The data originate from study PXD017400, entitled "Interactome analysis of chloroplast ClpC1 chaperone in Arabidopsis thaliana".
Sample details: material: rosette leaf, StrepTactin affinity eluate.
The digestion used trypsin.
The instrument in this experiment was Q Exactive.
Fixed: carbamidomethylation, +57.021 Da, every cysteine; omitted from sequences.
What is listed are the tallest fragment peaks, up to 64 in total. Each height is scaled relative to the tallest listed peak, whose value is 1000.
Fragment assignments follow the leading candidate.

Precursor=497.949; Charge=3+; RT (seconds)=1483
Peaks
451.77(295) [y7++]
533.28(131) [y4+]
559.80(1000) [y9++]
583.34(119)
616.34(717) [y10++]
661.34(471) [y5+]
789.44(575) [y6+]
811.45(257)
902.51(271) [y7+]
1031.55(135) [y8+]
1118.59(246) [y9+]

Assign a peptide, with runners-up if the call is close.
FIISEIKQNFPR
Estimated confidence: 99%
Lower-ranked matches: none close

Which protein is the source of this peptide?
ERBB-3 BINDING PROTEIN 1 (EBP1, Q96327), residues 262 to 273.

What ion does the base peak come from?
m/z 559.80 is assigned as y9++, that is, the last 9 residues (SEIKQNFPR), charge 2+.

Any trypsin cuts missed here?
Missed cleavages: 1; C-terminal to K7.

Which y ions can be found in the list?
y4, y5, y6, y7, y8, y9 and y10.